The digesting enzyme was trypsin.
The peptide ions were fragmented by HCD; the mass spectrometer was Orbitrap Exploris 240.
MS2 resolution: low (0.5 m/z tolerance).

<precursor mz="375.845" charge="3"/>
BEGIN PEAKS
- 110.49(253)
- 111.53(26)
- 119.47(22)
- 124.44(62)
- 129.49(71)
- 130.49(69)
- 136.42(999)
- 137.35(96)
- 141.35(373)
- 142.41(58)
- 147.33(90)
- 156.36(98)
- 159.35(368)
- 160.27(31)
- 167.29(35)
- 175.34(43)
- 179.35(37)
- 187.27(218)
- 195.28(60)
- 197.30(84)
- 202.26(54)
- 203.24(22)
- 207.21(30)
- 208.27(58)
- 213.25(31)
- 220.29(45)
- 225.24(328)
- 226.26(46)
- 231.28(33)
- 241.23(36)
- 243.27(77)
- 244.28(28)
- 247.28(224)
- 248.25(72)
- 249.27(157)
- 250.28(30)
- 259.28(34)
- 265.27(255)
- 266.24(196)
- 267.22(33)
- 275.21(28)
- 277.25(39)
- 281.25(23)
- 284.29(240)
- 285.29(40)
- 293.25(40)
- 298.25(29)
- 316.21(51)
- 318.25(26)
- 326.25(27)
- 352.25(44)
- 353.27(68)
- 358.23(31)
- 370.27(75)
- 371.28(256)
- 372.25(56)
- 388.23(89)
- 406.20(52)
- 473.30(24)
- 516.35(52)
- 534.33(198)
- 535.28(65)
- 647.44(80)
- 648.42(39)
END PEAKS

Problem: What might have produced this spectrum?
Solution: {"GEEYLYSHK": "very strong"}

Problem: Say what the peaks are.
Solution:
147.33 → y_1
187.27 → b_2
284.29 → y_2
316.21 → b_3
353.27 → y_3-H2O
371.28 → y_3
372.25 → y_3 13C
534.33 → y_4
535.28 → y_4 13C
647.44 → y_5
648.42 → y_5 13C